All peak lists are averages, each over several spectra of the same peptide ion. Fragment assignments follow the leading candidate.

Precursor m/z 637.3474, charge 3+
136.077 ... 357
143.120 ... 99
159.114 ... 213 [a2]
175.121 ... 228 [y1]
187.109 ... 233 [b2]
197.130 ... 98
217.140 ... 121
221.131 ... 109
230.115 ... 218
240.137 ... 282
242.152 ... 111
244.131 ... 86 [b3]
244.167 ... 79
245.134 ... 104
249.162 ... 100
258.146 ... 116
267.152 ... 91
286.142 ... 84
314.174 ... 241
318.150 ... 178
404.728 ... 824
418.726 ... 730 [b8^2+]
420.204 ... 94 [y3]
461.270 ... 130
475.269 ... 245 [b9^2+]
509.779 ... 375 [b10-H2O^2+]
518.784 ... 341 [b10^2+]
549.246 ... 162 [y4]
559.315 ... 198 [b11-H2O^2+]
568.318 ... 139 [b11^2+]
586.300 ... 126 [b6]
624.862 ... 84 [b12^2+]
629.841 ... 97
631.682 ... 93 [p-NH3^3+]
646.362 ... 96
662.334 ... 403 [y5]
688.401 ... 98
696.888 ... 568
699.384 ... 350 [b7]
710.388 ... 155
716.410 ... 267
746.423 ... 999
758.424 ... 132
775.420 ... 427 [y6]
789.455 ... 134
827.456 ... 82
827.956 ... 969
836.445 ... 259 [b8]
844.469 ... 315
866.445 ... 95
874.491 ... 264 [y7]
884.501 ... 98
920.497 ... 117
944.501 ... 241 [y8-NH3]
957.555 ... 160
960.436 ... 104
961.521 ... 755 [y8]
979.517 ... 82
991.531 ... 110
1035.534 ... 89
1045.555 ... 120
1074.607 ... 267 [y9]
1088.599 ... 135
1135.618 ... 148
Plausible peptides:
1) VSGRGELHLSVLIENMR (confidence 0.99)
PTMs: none
Formula: C81H140N26O25S
Theoretical neutral mass: 1909.0204 Da
Explained intensity: 43%
Protein match: Large ribosomal subunit assembly factor BipA (bipA, P0DTT0)

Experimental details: Derived from Escherichia coli. Fragmentation was carried out by HCD.